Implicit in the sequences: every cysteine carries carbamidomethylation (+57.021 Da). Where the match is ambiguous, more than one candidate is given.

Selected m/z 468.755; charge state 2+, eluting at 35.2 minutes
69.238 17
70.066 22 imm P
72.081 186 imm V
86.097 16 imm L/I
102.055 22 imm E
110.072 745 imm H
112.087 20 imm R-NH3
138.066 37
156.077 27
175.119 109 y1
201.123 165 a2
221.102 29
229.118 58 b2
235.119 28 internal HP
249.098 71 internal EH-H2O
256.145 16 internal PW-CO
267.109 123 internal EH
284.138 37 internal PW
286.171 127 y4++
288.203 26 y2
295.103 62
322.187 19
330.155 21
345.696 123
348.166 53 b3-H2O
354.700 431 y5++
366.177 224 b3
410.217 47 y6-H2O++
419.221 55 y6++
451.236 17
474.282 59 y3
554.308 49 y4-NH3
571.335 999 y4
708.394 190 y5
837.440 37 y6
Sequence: VEHPWLR [strong] / VEHPWIR [very weak]
Modifications: none; Elemental formula: C44H65N13O10; Theoretical neutral mass: 935.4977 Da; Bond coverage: 6 of 6; Measured neutral mass: 935.495 Da

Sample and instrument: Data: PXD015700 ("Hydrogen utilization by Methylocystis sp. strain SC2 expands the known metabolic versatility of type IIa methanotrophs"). Sample from Methylocystis hydrogenophila. Experimental condition: strain: SC2; material: cells. Protein cleavage by trypsin. Which instrument? Q Exactive.